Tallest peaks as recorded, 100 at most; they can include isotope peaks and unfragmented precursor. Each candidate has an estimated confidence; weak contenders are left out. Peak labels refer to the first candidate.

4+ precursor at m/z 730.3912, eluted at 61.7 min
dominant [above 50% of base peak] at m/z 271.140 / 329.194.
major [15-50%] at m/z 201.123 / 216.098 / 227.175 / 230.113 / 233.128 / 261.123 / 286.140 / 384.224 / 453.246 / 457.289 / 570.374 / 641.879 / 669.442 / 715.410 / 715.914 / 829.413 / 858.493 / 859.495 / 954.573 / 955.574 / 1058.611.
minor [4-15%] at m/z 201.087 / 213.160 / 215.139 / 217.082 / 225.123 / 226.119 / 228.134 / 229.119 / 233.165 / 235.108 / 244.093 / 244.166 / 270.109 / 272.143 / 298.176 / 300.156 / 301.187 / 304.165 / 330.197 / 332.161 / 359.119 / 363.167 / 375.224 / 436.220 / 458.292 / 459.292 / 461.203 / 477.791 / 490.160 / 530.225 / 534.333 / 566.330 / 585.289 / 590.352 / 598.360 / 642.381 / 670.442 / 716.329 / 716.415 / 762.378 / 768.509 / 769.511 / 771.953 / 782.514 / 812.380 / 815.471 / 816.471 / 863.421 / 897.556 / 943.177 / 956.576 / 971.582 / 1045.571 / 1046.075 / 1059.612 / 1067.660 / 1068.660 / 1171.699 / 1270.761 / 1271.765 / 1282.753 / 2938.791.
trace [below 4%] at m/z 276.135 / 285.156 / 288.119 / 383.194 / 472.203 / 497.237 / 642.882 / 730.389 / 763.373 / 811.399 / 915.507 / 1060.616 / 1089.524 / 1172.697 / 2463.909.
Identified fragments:
329.194: y3 +PGR
457.289: y4 +K
570.374: y5 +L
669.442: y6 +V
768.509: y7 +V
897.556: y8 +E
954.573: y9 +G
477.791: y9++
1067.660: y10 +L
534.333: y10++
598.360: y11++ +Q
1282.753: y12 +S
641.879: y12++
715.410: y13++ +F
771.953: y14++ +L
815.471: y15++ +S
915.507: y17++ +AE
1045.571: y19++ +PY
227.175: b2 +IL
829.413: b7
1089.524: b9 +PY
811.399: b7-H2O
812.380: b7-NH3
730.389: precursor++++
270.109: int(AES-H2O)
286.140: int(GEV)
288.119: int(AES)
300.156: int(LGE)
332.161: int(PYA)
359.119: int(DEN)
363.167: int(FSQ)
461.203: int(PYAE)
472.203: int(IDEN)
490.160: int(DENM)
330.197: y3 M+1
458.292: y4 M+1
642.381: y12++ M+1
642.882: y12++ M+2
670.442: y6 M+1
715.914: y13++ M+1
716.415: y13++ M+2
769.511: y7 M+1
955.574: y9 M+1
956.576: y9 M+2
1046.075: y19++ M+1
1068.660: y10 M+1
Likeliest peptide: ILIDENMPYAESLFSQLGEVVLKPGR - very high
Molecular formula: C132H212N32O40S; Theoretical neutral mass: 2917.5259 Da; Error: +3.3 ppm; Share of listed intensity explained: 53%; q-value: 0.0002; From protein: Erythronate-4-phosphate dehydrogenase (pdxB, A0AAW4BA63)

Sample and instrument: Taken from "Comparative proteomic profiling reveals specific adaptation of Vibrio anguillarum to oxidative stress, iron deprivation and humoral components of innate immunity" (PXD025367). Sample origin: Vibrio anguillarum. Digestion enzyme: trypsin. Tandem mass spectra were obtained on Q Exactive by means of HCD fragmentation.